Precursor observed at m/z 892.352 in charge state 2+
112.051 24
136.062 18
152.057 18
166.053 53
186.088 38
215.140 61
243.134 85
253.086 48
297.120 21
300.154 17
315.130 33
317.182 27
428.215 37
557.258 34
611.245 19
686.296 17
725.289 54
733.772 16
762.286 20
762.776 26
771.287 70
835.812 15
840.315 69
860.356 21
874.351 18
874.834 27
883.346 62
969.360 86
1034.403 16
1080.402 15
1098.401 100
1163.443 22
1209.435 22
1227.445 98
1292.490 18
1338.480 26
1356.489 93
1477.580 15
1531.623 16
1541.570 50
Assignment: LEGQEEEEDNRDSSM[+15.9949]
Confidence: near certain, 99%
Cleavages seen: 12 of 14; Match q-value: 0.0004; Source protein: Chromogranin-A (CHGA, P10645); Position in protein: 358-372
Annotated peaks:
1098.401,y9
1227.445,y10
1356.489,y11
969.360,y8
243.134,b2
771.287,y13(2+)
840.315,y7
883.346,parent-H2O(2+)
215.140,a2
725.289,y6
166.053,y1
1541.570,y13
253.086,y2
186.088,internal GQ
428.215,b4
557.258,b5
315.130,internal EGQ
762.776,y13-NH3(2+)
1338.480,y11-H2O
1209.435,y10-H2O
1163.443,y10-CH4SO
860.356,parent-CH4SO(2+)
297.120,internal EGQ-H2O
762.286,y13-H2O(2+)
611.245,y5
1292.490,y11-CH4SO
300.154,b3
686.296,b6
733.772,y12-H2O(2+)
1034.403,y9-CH4SO
1531.623,b13
835.812,y14(2+)

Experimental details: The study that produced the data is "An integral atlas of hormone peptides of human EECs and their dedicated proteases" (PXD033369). The sample was prepared from Homo sapiens. The digestion used trypsin. Mass spectrometer used: Orbitrap Exploris 480.